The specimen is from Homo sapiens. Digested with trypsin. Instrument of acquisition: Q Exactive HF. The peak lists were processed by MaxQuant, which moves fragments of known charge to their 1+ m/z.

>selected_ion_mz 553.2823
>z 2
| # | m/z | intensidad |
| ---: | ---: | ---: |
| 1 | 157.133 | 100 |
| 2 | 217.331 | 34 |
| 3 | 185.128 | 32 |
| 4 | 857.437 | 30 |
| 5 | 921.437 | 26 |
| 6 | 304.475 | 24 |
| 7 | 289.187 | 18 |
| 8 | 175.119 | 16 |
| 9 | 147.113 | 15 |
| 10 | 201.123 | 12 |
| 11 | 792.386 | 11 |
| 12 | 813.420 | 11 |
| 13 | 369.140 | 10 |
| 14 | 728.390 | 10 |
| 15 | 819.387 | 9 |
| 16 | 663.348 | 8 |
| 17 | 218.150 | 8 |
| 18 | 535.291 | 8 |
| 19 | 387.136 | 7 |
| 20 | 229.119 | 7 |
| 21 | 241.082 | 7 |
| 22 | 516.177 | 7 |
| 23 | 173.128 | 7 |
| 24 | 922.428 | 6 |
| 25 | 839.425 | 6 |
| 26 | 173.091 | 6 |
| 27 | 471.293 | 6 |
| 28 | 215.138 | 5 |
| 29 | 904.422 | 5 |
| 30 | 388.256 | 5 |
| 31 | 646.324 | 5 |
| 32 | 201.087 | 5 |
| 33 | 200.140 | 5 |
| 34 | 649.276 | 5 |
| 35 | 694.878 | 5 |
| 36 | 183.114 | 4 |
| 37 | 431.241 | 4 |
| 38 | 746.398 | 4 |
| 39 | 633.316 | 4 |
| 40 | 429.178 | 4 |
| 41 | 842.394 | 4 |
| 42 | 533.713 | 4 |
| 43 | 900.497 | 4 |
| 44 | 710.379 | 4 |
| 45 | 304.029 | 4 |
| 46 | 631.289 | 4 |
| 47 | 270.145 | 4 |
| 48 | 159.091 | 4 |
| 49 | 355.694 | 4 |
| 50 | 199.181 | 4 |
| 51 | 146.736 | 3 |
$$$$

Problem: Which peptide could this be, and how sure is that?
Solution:
1) AIEEQM(+15.99)VAAK (very high)

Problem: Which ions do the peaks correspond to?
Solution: [(147.113, "y1"), (157.133, "a2"), (185.128, "b2"), (200.140, "y2-H2O"), (201.123, "y2-NH3"), (218.150, "y2"), (289.187, "y3"), (388.256, "y4"), (471.293, "y5-CH4SO"), (535.291, "y5"), (646.324, "y6-NH3"), (663.348, "y6"), (728.390, "y7-CH4SO"), (792.386, "y7"), (857.437, "y8-CH4SO"), (921.437, "y8")]

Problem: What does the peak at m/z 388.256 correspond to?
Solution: The identity of the m/z 388.256 peak is y4: the last 4 residues (VAAK), charge 1+.

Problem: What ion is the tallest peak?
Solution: Peak m/z 157.133 -> a2: the first 2 residues (AI), charge 1+, minus CO.

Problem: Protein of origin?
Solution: RNA cytidine acetyltransferase (NAT10, Q9H0A0), residues 913 to 922.

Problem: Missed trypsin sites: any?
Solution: Zero missed sites.